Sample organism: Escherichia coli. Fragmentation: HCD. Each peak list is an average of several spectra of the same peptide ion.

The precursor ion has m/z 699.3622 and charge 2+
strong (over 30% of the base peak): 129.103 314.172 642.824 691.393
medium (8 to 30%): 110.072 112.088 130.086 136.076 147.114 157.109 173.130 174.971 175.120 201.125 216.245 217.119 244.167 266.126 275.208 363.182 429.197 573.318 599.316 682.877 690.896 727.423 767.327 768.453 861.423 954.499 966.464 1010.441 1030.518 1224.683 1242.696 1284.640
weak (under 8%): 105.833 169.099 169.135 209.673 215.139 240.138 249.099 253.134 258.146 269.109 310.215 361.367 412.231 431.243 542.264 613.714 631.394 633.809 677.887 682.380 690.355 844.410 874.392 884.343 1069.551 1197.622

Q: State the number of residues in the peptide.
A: 13 residues in total.

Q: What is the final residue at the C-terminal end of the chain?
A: Lysine (K)

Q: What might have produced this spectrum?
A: ISGADDAHWAVKK
Assignment confidence: 0.99

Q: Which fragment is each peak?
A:
147.11 y1
275.21 y2
631.39 y5
768.45 y6
954.50 y8
1069.55 y9
1197.62 y11
599.32 y11²⁺
1284.64 y12
642.82 y12²⁺
201.13 b2
258.15 b3
767.33 b8
129.10 y1-H2O
130.09 y1-NH3
633.81 y12-H2O²⁺
240.14 b3-H2O
173.13 a2
690.36 prec-H2O²⁺
110.07 H immonium